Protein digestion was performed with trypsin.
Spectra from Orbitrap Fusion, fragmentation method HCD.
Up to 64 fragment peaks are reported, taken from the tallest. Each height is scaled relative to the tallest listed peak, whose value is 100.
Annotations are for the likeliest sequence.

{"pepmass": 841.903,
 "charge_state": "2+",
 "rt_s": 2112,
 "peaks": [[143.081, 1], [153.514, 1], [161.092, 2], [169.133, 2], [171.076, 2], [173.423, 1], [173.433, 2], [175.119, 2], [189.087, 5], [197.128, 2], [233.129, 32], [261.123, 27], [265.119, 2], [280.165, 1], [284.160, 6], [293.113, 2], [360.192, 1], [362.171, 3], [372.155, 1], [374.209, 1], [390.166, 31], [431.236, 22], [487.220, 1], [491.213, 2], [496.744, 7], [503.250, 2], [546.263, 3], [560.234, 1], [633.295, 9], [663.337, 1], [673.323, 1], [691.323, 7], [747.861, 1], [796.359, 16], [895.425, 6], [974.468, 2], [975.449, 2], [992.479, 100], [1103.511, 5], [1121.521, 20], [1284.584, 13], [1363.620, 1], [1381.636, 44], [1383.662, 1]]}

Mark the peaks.
175.119,y1
431.236,y4
546.263,y5
633.295,y6
796.359,y7
895.425,y8
992.479,y9
496.744,y9++
1121.521,y10
1284.584,y11
1381.636,y12
747.861,y13++
189.087,b2
691.323,b6
390.166,y7-NH3++
974.468,y9-H2O
975.449,y9-NH3
1103.511,y10-H2O
1363.620,y12-H2O
171.076,b2-H2O
284.160,b3-H2O
673.323,b6-H2O
161.092,a2
663.337,a6
169.133,internal-PV-CO
197.128,internal-PV
233.129,internal-PY-CO
261.123,internal-PY
265.119,internal-YE-CO
293.113,internal-YE
360.192,internal-PVY
374.209,internal-IPY
487.220,internal-PYEP
503.250,internal-IPYE

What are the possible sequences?
TSIPYEPVYSDGQAR
Certainty: 0.99

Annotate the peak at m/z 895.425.
Ion y8 is the peak at m/z 895.425: the last 8 residues (VYSDGQAR), charge 1+.

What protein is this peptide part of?
Aconitase/3-isopropylmalate dehydratase large subunit alpha/beta/alpha domain-containing protein (BVRB_006600, A0A0J8B3Q2, Beta vulgaris), residues 322 to 336.

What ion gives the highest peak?
The ion observed at m/z 992.479 is y9. It represents the last 9 residues (PVYSDGQAR), charge 1+.